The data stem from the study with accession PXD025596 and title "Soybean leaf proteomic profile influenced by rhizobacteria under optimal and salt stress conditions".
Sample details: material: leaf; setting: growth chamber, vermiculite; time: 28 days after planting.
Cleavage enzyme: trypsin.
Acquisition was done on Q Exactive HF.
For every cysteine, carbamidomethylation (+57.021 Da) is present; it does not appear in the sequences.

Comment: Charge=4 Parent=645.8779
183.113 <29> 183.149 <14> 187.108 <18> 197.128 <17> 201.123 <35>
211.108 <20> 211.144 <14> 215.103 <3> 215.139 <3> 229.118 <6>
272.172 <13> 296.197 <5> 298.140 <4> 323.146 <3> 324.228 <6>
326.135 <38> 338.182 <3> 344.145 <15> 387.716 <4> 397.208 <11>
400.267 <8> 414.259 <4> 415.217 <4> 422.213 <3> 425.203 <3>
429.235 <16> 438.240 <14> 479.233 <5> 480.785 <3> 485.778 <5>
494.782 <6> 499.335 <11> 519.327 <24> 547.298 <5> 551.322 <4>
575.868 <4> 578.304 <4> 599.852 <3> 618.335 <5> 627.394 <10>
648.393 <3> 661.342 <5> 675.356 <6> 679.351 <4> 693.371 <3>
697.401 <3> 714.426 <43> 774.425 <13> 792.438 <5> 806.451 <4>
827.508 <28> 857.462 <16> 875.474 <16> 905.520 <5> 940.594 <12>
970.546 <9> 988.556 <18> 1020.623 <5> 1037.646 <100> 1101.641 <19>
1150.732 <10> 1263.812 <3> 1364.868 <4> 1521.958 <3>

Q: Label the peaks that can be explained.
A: {"y2": 272.172, "y3": 400.267, "y4": 499.335, "y5": 627.394, "y6": 714.426, "y7": 827.508, "y7 2+": 414.259, "y8": 940.594, "y9": 1037.646, "y9 2+": 519.327, "y10": 1150.732, "y10 2+": 575.868, "y11": 1263.812, "y12": 1364.868, "b2": 229.118, "b3": 344.145, "y6-NH3": 697.401, "y9-NH3": 1020.623, "b2-H2O": 211.108, "b3-H2O": 326.135, "b4-H2O": 425.203, "a2": 201.123, "int(LP-CO)": 183.149, "int(VD-CO)": 187.108, "int(VP)": 197.128, "int(LP)": 211.144, "int(VD)": 215.103, "int(TI)": 215.139, "int(VPV)": 296.197, "int(GGHA)": 323.146, "int(ILP)": 324.228, "int(PVVGGH)": 547.298}

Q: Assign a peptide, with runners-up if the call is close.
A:
1) EVDVPVVGGHAGVTILPLLSQVKPR [almost certain]

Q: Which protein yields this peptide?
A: Malate dehydrogenase (LOC100799793, C6TM03), residues 211 to 235 (not unique: other genes encoding it, 2).

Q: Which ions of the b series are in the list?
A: b2 and b3.

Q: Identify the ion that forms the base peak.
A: The peak at m/z 1037.646 is assigned to y9, which represents the last 9 residues (PLLSQVKPR), charge 1+.

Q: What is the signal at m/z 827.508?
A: That's y7 at m/z 827.508, in other words the last 7 residues (LSQVKPR), charge 1+.